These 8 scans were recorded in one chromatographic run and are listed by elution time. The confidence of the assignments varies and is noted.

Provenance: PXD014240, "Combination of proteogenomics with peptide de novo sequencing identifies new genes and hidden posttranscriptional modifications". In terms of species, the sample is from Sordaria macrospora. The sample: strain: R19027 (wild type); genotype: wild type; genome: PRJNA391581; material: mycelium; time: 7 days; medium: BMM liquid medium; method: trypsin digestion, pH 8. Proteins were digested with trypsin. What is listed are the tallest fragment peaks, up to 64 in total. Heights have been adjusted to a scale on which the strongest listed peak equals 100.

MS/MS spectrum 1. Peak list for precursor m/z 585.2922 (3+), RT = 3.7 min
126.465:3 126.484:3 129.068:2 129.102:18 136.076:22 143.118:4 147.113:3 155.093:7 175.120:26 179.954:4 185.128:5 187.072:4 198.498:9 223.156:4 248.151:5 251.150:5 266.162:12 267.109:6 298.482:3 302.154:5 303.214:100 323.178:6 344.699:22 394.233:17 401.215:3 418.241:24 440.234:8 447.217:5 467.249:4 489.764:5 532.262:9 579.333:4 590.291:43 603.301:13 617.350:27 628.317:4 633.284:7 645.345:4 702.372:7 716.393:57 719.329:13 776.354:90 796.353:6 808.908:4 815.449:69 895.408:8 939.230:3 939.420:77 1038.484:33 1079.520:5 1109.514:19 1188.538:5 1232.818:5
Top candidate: HKEHIAVYGEGN(deam)DKR
Posterior probability: 99%
Formula: C75H116N24O25
Calculated monoisotopic mass: 1752.8543 Da
Bond coverage: 12 of 14
Order taken from the database: E3-H4, G11-N12
Ions assigned:
126.465 3 ?
126.484 3 ?
129.068 2 ?
129.102 18 ?
136.076 22 imm Y
143.118 4 ?
147.113 3 ?
155.093 7 ?
175.120 26 y1
179.954 4 ?
185.128 5 internal-IA
187.072 4 internal-GE
198.498 9 ?
223.156 4 internal-HI-CO
248.151 5 b2-H2O
251.150 5 internal-HI
266.162 12 b2
267.109 6 internal-EH
298.482 3 ?
302.154 5 ?
303.214 100 y2
323.178 6 b5++
344.699 22 ?
394.233 17 ?
401.215 3 y3-NH3
418.241 24 y3
440.234 8 ?
447.217 5 ?
467.249 4 ?
489.764 5 b8++
532.262 9 b4
579.333 4 ?
590.291 43 y5
603.301 13 y11-NH3++
617.350 27 a5
628.317 4 b5-NH3
633.284 7 ?
645.345 4 b5
702.372 7 ?
716.393 57 b6
719.329 13 y6
776.354 90 y7
796.353 6 ?
808.908 4 y14++
815.449 69 b7
895.408 8 ?
939.230 3 ?
939.420 77 y8
1038.484 33 y9
1079.520 5 ?
1109.514 19 y10
1188.538 5 ?
1232.818 5 ?

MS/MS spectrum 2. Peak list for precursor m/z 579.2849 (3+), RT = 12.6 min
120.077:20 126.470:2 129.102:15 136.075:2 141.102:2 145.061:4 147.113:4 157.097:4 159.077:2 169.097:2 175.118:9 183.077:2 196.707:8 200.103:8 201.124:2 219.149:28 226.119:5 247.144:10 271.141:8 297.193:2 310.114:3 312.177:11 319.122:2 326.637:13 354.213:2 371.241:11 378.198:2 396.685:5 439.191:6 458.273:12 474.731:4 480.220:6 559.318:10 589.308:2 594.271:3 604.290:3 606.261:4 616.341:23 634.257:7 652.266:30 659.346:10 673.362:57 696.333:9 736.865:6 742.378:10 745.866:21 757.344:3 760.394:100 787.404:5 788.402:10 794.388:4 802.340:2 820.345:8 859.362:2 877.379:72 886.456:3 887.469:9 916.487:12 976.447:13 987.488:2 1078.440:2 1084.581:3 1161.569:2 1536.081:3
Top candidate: PSSAHGDPAGVSGGTSPVR
Posterior probability: 99%
Formula: C71H114N24O27
Calculated monoisotopic mass: 1734.8285 Da
Bond coverage: 11 of 18
Order taken from the database: P1-H5, G6-D7, P8-A9, P17-V18
Ions assigned:
120.077 20 ?
126.470 2 ?
129.102 15 ?
136.075 2 ?
141.102 2 internal-PA-CO
145.061 4 internal-SG
147.113 4 ?
157.097 4 a2
159.077 2 internal-SA
169.097 2 internal-PA
175.118 9 y1
183.077 2 ?
196.707 8 ?
200.103 8 ?
201.124 2 ?
219.149 28 ?
226.119 5 internal-PAG
247.144 10 ?
271.141 8 ?
297.193 2 ?
310.114 3 internal-HGD
312.177 11 ?
319.122 2 ?
326.637 13 b7++
354.213 2 y3-NH3
371.241 11 y3
378.198 2 ?
396.685 5 ?
439.191 6 b10++
458.273 12 y4
474.731 4 ?
480.220 6 b5
559.318 10 y5
589.308 2 ?
594.271 3 ?
604.290 3 ?
606.261 4 ?
616.341 23 y6
634.257 7 b7-H2O
652.266 30 b7
659.346 10 ?
673.362 57 y7
696.333 9 ?
736.865 6 ?
742.378 10 y8-H2O
745.866 21 ?
757.344 3 ?
760.394 100 y8
787.404 5 ?
788.402 10 ?
794.388 4 ?
802.340 2 b9-H2O
820.345 8 ?
859.362 2 b10-H2O
877.379 72 b10
886.456 3 ?
887.469 9 ?
916.487 12 y10
976.447 13 b11
987.488 2 ?
1078.440 2 ?
1084.581 3 y12
1161.569 2 ?
1536.081 3 ?

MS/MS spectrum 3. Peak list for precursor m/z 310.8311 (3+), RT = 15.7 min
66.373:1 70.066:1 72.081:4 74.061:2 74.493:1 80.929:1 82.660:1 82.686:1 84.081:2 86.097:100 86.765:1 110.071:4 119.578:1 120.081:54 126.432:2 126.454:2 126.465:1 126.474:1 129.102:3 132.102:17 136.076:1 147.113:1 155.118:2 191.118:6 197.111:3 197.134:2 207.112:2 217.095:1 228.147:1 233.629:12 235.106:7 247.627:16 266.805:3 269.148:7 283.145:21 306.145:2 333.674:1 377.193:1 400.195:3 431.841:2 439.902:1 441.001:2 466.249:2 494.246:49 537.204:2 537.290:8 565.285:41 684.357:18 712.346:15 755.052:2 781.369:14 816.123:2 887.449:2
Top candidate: AREHAFSL
Posterior probability: 95%
Formula: C41H63N13O12
Calculated monoisotopic mass: 929.4719 Da
Bond coverage: 5 of 7
Order taken from the database: A1-R2, E3-H4
Ions assigned:
66.373 1 ?
70.066 1 ?
72.081 4 ?
74.061 2 ?
74.493 1 ?
80.929 1 ?
82.660 1 ?
82.686 1 ?
84.081 2 ?
86.097 100 imm L/I
86.765 1 ?
110.071 4 imm H
119.578 1 ?
120.081 54 imm F
126.432 2 ?
126.454 2 ?
126.465 1 ?
126.474 1 ?
129.102 3 ?
132.102 17 y1
136.076 1 ?
147.113 1 ?
155.118 2 ?
191.118 6 ?
197.111 3 ?
197.134 2 ?
207.112 2 internal-FS-CO
217.095 1 internal-FS-H2O
228.147 1 b2
233.629 12 ?
235.106 7 internal-FS
247.627 16 b4++
266.805 3 ?
269.148 7 ?
283.145 21 b5++
306.145 2 internal-AFS
333.674 1 ?
377.193 1 ?
400.195 3 b7++
431.841 2 ?
439.902 1 ?
441.001 2 ?
466.249 2 a4
494.246 49 b4
537.204 2 ?
537.290 8 a5
565.285 41 b5
684.357 18 a6
712.346 15 b6
755.052 2 ?
781.369 14 b7-H2O
816.123 2 ?
887.449 2 ?

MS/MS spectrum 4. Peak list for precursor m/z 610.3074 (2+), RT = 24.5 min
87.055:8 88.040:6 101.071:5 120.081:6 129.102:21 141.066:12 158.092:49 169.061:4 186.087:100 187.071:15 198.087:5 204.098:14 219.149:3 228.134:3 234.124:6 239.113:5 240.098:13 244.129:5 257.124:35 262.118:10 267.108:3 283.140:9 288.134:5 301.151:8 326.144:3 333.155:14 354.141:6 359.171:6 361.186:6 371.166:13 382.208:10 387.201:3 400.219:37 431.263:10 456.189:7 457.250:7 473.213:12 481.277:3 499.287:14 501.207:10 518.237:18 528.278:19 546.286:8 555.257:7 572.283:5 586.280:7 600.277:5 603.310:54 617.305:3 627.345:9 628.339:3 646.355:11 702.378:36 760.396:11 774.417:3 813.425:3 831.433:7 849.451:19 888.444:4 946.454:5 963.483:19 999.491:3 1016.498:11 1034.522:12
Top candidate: NAANFVGDKVQG
Posterior probability: 99%
Formula: C52H82N16O18
Calculated monoisotopic mass: 1218.5993 Da
Bond coverage: 8 of 11
Order taken from the database: N1-A2, K9-V10, Q11-G12
Ions assigned:
87.055 8 a1
88.040 6 imm D
101.071 5 imm Q
120.081 6 imm F
129.102 21 ?
141.066 12 ?
158.092 49 a2
169.061 4 b2-NH3
186.087 100 b2
187.071 15 y2-NH3
198.087 5 ?
204.098 14 y2
219.149 3 ?
228.134 3 internal-VQ
234.124 6 internal-NF-CO
239.113 5 b3-H2O
240.098 13 b3-NH3
244.129 5 internal-DK
257.124 35 b3
262.118 10 internal-NF
267.108 3 ?
283.140 9 ?
288.134 5 ?
301.151 8 internal-GDK
326.144 3 ?
333.155 14 internal-ANF
354.141 6 b4-NH3
359.171 6 ?
361.186 6 internal-NFV
371.166 13 b4
382.208 10 ?
387.201 3 ?
400.219 37 internal-VGDK
431.263 10 y4
456.189 7 ?
457.250 7 ?
473.213 12 ?
481.277 3 ?
499.287 14 ?
501.207 10 b5-NH3
518.237 18 b5
528.278 19 y5-H2O
546.286 8 y5
555.257 7 ?
572.283 5 ?
586.280 7 y6-NH3
600.277 5 b6-NH3
603.310 54 y6
617.305 3 b6
627.345 9 ?
628.339 3 ?
646.355 11 ?
702.378 36 y7
760.396 11 ?
774.417 3 ?
813.425 3 ?
831.433 7 y8-H2O
849.451 19 y8
888.444 4 ?
946.454 5 y9-NH3
963.483 19 y9
999.491 3 b10-NH3
1016.498 11 b10
1034.522 12 y10

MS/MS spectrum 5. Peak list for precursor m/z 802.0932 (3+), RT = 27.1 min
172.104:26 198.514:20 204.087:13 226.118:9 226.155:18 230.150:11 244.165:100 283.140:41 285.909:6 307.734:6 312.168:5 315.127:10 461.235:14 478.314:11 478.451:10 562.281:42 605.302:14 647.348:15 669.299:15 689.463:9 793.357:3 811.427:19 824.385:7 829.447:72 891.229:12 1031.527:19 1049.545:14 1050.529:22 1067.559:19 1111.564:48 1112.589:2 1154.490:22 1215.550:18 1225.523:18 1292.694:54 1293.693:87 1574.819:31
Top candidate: SGSTKTPGLPGQPQTQGHLSTVPK via the M+1 peak
Posterior probability: 60%
Close rivals: other 40%
Ions assigned:
172.104 26 ?
198.514 20 ?
204.087 13 ?
226.118 9 internal-QP
226.155 18 y2-H2O
230.150 11 internal-TK
244.165 100 y2
283.140 41 internal-PGQ
285.909 6 ?
307.734 6 ?
312.168 5 ?
315.127 10 b4-H2O
461.235 14 b5
478.314 11 ?
478.451 10 ?
562.281 42 b6
605.302 14 ?
647.348 15 ?
669.299 15 ?
689.463 9 ?
793.357 3 ?
811.427 19 b9-H2O
824.385 7 ?
829.447 72 b9
891.229 12 ?
1031.527 19 ?
1049.545 14 ?
1050.529 22 ?
1067.559 19 ?
1111.564 48 b12
1112.589 2 ?
1154.490 22 ?
1215.550 18 ?
1225.523 18 ?
1292.694 54 y12
1293.693 87 y12 13C
1574.819 31 y15

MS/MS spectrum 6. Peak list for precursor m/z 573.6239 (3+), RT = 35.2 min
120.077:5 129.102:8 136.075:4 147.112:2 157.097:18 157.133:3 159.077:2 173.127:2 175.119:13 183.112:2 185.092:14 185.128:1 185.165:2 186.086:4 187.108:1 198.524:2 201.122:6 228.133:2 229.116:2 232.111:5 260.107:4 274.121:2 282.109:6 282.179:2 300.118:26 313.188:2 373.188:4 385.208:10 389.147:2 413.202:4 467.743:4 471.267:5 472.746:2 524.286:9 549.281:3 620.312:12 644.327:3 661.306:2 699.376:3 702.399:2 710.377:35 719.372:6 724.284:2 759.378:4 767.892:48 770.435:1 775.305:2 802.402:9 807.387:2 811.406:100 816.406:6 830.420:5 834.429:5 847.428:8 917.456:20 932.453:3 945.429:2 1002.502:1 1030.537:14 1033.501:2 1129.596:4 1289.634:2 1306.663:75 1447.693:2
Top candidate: PSDIC(cam)VISARPYGQR
Posterior probability: 99%
Formula: C73H119N23O23S
Calculated monoisotopic mass: 1717.8570 Da
Bond coverage: 8 of 14
Order taken from the database: C5-V6, S8-R10, P11-Q14
Ions assigned:
120.077 5 ?
129.102 8 ?
136.075 4 imm Y
147.112 2 ?
157.097 18 a2
157.133 3 ?
159.077 2 internal-SA
173.127 2 internal-IS-CO
175.119 13 y1
183.112 2 internal-IS-H2O
185.092 14 b2
185.128 1 ?
185.165 2 ?
186.086 4 internal-GQ
187.108 1 ?
198.524 2 ?
201.122 6 internal-IS
228.133 2 ?
229.116 2 internal-DI
232.111 5 internal-C(cam)V-CO
260.107 4 internal-C(cam)V
274.121 2 internal-IC(cam)
282.109 6 b3-H2O
282.179 2 ?
300.118 26 b3
313.188 2 ?
373.188 4 internal-IC(cam)V
385.208 10 a4
389.147 2 internal-DIC(cam)
413.202 4 b4
467.743 4 y8++
471.267 5 ?
472.746 2 ?
524.286 9 y9++
549.281 3 ?
620.312 12 y5
644.327 3 ?
661.306 2 ?
699.376 3 ?
702.399 2 ?
710.377 35 y12++
719.372 6 ?
724.284 2 ?
759.378 4 ?
767.892 48 y13++
770.435 1 ?
775.305 2 ?
802.402 9 y14-H2O++
807.387 2 ?
811.406 100 y14++
816.406 6 ?
830.420 5 y7-NH3
834.429 5 ?
847.428 8 ?
917.456 20 y8-NH3
932.453 3 ?
945.429 2 ?
1002.502 1 ?
1030.537 14 y9-NH3
1033.501 2 ?
1129.596 4 ?
1289.634 2 y11-NH3
1306.663 75 y11
1447.693 2 ?

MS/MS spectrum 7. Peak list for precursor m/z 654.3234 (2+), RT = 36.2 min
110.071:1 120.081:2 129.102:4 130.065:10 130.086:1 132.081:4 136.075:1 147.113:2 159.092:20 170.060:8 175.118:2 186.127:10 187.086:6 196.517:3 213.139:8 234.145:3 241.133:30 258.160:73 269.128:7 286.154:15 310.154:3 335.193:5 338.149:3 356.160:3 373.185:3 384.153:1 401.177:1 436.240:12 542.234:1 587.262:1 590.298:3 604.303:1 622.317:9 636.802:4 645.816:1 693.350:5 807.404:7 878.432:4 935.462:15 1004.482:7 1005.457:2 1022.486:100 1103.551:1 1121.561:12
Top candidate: WVSGANAWTTSK
Posterior probability: 99%
Formula: C59H86N16O18
Calculated monoisotopic mass: 1306.6306 Da
Bond coverage: 11 of 11
Order taken from the database: none
Ions assigned:
110.071 1 ?
120.081 2 ?
129.102 4 y1-H2O
130.065 10 ?
130.086 1 y1-NH3
132.081 4 ?
136.075 1 ?
147.113 2 y1
159.092 20 imm W
170.060 8 ?
175.118 2 ?
186.127 10 ?
187.086 6 ?
196.517 3 ?
213.139 8 ?
234.145 3 y2
241.133 30 ?
258.160 73 a2
269.128 7 ?
286.154 15 b2
310.154 3 ?
335.193 5 y3
338.149 3 ?
356.160 3 ?
373.185 3 b3
384.153 1 ?
401.177 1 ?
436.240 12 y4
542.234 1 ?
587.262 1 ?
590.298 3 ?
604.303 1 y5-H2O
622.317 9 y5
636.802 4 ?
645.816 1 parent-NH3++
693.350 5 y6
807.404 7 y7
878.432 4 y8
935.462 15 y9
1004.482 7 y10-H2O
1005.457 2 y10-NH3
1022.486 100 y10
1103.551 1 y11-H2O
1121.561 12 y11

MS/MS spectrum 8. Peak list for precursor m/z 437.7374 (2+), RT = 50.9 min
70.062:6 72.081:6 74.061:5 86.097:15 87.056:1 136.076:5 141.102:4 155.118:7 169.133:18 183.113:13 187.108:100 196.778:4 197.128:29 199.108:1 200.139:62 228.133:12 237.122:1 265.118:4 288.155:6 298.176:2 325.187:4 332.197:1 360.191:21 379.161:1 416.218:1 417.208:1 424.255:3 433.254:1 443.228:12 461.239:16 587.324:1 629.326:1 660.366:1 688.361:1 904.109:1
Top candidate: NLPVYTPA
Posterior probability: 95%
Formula: C41H63N9O12
Calculated monoisotopic mass: 873.4596 Da
Bond coverage: 5 of 7
Order taken from the database: N1-L2, P7-A8
Ions assigned:
70.062 6 ?
72.081 6 imm V
74.061 5 imm T
86.097 15 imm L/I
87.056 1 a1
136.076 5 imm Y
141.102 4 ?
155.118 7 ?
169.133 18 internal-PV-CO
183.113 13 ?
187.108 100 y2
196.778 4 ?
197.128 29 internal-PV
199.108 1 internal-TP
200.139 62 a2
228.133 12 b2
237.122 1 internal-YT-CO
265.118 4 internal-YT
288.155 6 y3
298.176 2 ?
325.187 4 b3
332.197 1 ?
360.191 21 internal-PVY
379.161 1 ?
416.218 1 ?
417.208 1 ?
424.255 3 b4
433.254 1 ?
443.228 12 ?
461.239 16 internal-PVYT
587.324 1 b5
629.326 1 y6-H2O
660.366 1 ?
688.361 1 b6
904.109 1 ?